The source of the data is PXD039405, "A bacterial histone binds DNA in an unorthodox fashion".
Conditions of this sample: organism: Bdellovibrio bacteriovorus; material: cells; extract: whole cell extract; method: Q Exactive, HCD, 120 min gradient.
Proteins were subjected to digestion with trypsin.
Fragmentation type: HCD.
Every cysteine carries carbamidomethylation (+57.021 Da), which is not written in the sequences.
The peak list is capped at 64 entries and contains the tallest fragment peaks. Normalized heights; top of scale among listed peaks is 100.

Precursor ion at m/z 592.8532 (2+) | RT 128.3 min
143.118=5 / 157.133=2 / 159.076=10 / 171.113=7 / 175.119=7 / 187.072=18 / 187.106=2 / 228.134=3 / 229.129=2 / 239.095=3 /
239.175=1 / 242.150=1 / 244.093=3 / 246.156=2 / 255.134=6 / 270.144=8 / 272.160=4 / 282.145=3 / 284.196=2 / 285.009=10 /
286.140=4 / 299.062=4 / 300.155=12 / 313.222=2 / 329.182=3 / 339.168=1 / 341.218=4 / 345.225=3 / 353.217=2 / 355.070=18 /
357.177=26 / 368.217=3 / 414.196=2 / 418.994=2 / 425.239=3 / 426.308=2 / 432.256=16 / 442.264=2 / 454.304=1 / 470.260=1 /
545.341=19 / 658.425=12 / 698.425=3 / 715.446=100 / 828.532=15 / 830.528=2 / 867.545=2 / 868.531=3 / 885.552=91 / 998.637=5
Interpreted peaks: 175.119 is y1; 246.156 is y2; 345.225 is y3; 432.256 is y4; 545.341 is y5; 658.425 is y6; 715.446 is y7; 828.532 is y8; 885.552 is y9; 998.637 is y10; 187.072 is b2; 300.155 is b3; 357.177 is b4; 470.260 is b5; 229.129 is y2-17; 698.425 is y7-17; 867.545 is y9-18; 868.531 is y9-17; 282.145 is b3-18; 339.168 is b4-18; 159.076 is a2; 272.160 is a3; 329.182 is a4; 442.264 is a5; 143.118 is int IG-28; 171.113 is int IG; 187.106 is int SV; 228.134 is int GIG; 242.150 is int AIG; 284.196 is int IGI; 341.218 is int IGIG
First choice: DAIGIGLLSVAR
Match confidence: very high, 99%
Modifications: none; Theoretical neutral mass: 1183.6925 Da; Intensity explained: 83%; Bond coverage: 10 of 11; Protein: Heat-shock protein Hsp33 (B9G79_12500, A0A1Z3NA44); Organism: Bdellovibrio bacteriovorus